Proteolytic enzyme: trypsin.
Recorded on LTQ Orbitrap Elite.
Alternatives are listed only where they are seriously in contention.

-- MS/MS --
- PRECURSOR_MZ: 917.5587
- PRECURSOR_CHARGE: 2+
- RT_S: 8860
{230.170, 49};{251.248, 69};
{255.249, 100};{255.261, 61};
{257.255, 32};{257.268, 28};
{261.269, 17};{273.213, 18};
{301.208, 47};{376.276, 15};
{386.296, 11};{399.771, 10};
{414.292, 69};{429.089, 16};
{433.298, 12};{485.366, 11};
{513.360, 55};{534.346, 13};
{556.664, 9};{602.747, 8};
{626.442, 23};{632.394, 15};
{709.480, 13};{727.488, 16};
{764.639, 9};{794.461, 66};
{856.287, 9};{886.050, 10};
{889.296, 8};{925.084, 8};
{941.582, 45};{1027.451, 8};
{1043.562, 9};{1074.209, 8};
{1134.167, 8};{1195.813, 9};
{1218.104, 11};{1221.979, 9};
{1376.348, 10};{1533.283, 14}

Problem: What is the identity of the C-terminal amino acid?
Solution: It is lysine (K).

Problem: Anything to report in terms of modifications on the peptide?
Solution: Yep: a TMT 6/10/11-plex tag on the N-terminus and a TMT 6/10/11-plex tag on K13.

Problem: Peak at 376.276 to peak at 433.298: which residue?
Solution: The residue mass of glycine (G) is 57.021, which matches the gap of 57.022.

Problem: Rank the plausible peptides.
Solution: (tmt)-ALVLTVDVPYTGK(tmt) (0.99)

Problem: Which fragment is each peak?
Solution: [(376.276, "y1"), (433.298, "y2"), (534.346, "y3"), (794.461, "y5"), (301.208, "b1"), (414.292, "b2"), (513.360, "b3"), (626.442, "b4"), (727.488, "b5"), (941.582, "b7"), (709.480, "b5-H2O"), (273.213, "a1"), (386.296, "a2"), (485.366, "a3"), (230.170, "tag ion")]

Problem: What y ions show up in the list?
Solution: y1, y2, y3 and y5.